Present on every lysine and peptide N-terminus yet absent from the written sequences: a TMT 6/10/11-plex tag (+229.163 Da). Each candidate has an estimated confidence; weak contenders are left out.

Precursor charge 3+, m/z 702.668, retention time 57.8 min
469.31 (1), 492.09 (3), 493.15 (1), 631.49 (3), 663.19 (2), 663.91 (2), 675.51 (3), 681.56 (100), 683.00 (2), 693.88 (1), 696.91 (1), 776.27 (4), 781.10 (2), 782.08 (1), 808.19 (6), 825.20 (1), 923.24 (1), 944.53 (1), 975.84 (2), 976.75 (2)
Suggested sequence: FDSSDRSAWYM(ox)GPVSR [fairly confident, 90%]
Formula: C89[13C]4H137N24[15N]O29S; Source protein: Crk-like protein (CRKL, P46109); Residues: 6-21; Protein's organism: Homo sapiens; Stretches of unproven order: F1-D2, S3-D5, R6-R16
Fragment ions:
469.31 1 unassigned
492.09 3 b2
493.15 1 b2 13C
631.49 3 unassigned
663.19 2 y11^2
663.91 2 unassigned
675.51 3 unassigned
681.56 100 unassigned
683.00 2 unassigned
693.88 1 unassigned
696.91 1 unassigned
776.27 4 unassigned
781.10 2 b5
782.08 1 b5 13C
808.19 6 unassigned
825.20 1 unassigned
923.24 1 unassigned
944.53 1 unassigned
975.84 2 unassigned
976.75 2 unassigned

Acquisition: The material is from Homo sapiens. Sample conditions: strain: WM3918; material: melanoma cells; genotype: CRKL overexpression; extract: anti-V5 immunoprecipitation; multiplexed groups: V5-tagged CRKL bait (6 replicates) and untagged CRKL control (5 replicates). The digest was prepared with trypsin. Spectra from Orbitrap Fusion Lumos, fragmentation method CID. The fragment scans are low resolution (about ±0.5 m/z).